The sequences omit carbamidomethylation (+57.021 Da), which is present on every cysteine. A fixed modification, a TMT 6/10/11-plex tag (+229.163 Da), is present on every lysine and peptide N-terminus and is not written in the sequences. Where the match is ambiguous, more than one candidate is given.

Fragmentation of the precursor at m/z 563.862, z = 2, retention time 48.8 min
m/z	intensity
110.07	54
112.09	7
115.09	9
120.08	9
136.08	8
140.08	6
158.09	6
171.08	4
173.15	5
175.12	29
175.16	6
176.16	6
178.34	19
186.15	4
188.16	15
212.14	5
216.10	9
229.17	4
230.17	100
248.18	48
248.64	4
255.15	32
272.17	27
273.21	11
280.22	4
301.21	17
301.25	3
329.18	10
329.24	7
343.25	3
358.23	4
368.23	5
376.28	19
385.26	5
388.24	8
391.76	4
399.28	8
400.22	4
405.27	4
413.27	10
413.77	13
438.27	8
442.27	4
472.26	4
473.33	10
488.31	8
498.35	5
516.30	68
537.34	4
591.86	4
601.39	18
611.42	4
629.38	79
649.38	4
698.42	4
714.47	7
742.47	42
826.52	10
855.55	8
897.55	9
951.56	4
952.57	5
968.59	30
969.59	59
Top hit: ASQIIIPR
Match probability: 99%
Molecular formula: C48[13C]4H92N13[15N]O13; Calculated mass: 1125.7073 Da; Intensity explained: 53%; Backbone bonds with an ion: 7 of 7; Protein: Integrin alpha-1 (ITGA1, P56199); Neutral mass: 1125.709 Da; Residues whose order the peaks leave open: none
Explained peaks: 175.12 is y1 | 272.17 is y2 | 385.26 is y3 | 498.35 is y4 | 826.52 is y7 | 301.21 is b1 | 388.24 is b2 | 516.30 is b3 | 629.38 is b4 | 742.47 is b5 | 855.55 is b6 | 158.09 is y1-NH3 | 255.15 is y2-NH3 | 368.23 is y3-NH3 | 273.21 is a1 | 488.31 is a3 | 601.39 is a4 | 714.47 is a5 | 329.18 is int(SQI) | 442.27 is int(SQII) | 112.09 is immonium R-NH3 | 230.17 is tag ion

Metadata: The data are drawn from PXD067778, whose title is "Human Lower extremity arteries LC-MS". The analysed material came from Homo sapiens. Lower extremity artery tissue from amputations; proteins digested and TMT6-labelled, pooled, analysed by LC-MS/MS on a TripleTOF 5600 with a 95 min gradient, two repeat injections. The sample: material: lower extremity artery. Protease: trypsin. Fragmentation: HCD; instrument: TripleTOF 5600.